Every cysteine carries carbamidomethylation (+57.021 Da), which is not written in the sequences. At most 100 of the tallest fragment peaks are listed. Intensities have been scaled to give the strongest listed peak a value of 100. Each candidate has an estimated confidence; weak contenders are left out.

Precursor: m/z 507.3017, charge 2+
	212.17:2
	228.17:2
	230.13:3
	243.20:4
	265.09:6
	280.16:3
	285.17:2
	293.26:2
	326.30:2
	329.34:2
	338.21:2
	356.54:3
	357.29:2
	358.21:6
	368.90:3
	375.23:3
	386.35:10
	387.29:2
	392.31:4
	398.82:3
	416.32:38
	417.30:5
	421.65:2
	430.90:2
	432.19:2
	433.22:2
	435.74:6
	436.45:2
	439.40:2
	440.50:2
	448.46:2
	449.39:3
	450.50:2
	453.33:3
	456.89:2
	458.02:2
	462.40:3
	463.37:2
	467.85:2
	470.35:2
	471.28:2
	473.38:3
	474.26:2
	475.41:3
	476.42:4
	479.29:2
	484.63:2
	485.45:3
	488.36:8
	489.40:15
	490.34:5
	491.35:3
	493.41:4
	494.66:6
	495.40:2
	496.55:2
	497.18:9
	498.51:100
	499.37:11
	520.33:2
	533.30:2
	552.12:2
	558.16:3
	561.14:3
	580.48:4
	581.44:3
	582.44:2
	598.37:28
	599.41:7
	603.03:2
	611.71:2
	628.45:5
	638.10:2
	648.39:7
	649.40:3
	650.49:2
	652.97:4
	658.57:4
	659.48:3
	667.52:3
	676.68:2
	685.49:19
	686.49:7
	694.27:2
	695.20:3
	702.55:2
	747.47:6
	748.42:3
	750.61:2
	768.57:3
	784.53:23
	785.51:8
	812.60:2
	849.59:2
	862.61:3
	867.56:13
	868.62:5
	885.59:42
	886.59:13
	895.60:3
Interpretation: KTVGPDIGVK - confident
Modifications: none; Bond coverage: 7 of 9; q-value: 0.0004
Fragment ions: 498.51 -> p-H2O²⁺ | 885.59 -> y9 | 416.32 -> y4 | 598.37 -> b6 | 784.53 -> y8 | 685.49 -> y7 | 886.59 -> y9 iso1 | 867.56 -> b9 | 386.35 -> b4 | 785.51 -> y8 iso1 | 599.41 -> b6 iso1 | 686.49 -> y7 iso1 | 417.30 -> y4 iso1 | 628.45 -> y6 | 230.13 -> b2 | 768.57 -> b8 | 329.34 -> b3 | 849.59 -> b9-H2O | 387.29 -> b4 iso1

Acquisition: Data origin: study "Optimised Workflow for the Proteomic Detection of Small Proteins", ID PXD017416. The sample is from Bacillus subtilis subsp. subtilis str. 168. Sample conditions: strain: 168 trp+; material: cells (intracellular proteins); extract: Arg-C digest; method: LTQ Orbitrap Elite, CID. Fragmentation by CID. Fragments were measured at unit resolution, so match them within 0.5 m/z.